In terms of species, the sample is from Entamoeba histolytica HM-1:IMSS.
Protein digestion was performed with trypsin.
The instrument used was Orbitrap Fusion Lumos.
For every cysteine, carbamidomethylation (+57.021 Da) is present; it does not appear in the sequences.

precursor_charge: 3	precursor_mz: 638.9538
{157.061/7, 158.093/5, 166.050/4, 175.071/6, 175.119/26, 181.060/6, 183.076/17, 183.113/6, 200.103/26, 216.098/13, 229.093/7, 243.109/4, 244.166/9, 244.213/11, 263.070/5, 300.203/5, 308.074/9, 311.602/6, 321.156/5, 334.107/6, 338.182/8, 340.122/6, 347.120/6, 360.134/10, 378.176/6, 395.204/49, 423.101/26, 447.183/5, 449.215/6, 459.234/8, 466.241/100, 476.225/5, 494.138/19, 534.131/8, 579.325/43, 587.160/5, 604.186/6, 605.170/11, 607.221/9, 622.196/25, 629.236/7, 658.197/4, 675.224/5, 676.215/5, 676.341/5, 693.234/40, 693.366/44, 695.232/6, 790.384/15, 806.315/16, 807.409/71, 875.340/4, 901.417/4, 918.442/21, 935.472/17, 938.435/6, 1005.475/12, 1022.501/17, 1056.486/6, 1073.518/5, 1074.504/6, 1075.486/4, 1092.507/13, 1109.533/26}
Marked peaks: y1 +R 175.119; y2 +Y 338.182; y3 +G 395.204; y4 +A 466.241; y5 +L 579.325; y6 +N 693.366; y7 +N 807.409; y8 +Q 935.472; y9 +S 1022.501; y10 +S 1109.533; b2 +AQ 200.103; b3 +C 360.134; b5 +M[Oxidation]D 622.196; b6 +A 693.234; b7 +L 806.315; y1-NH3 158.093; y2-NH3 321.156; y3-NH3 378.176; y4-NH3 449.215; y6-NH3 676.341; y7-NH3 790.384; y8-NH3 918.442; y9-NH3 1005.475; y10-NH3 1092.507; b2-NH3 183.076; b5-H2O 604.186; b5-NH3 605.170; b6-CH4SO 629.236; b6-H2O 675.224; b8-H2O 875.340; internal-SS-H2O 157.061; internal-SS 175.071; internal-SQ 216.098; internal-NN 229.093; internal-QN 243.109; internal-M[Oxidation]D 263.070; internal-CM[Oxidation] 308.074; internal-M[Oxidation]DA 334.107; internal-CM[Oxidation]D 423.101; internal-CM[Oxidation]DA 494.138
Proposed peptide: AQCM[Oxidation]DALSSQNNLAGYR, very high, 99%
Calculated monoisotopic mass: 1913.8360 Da | Mass error: +1.9 ppm | Cleavages seen: 14 of 16 | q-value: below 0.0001 | Measured neutral mass: 1913.840 Da | Order not fixed by the main ion series: A1-Q2, M4-D5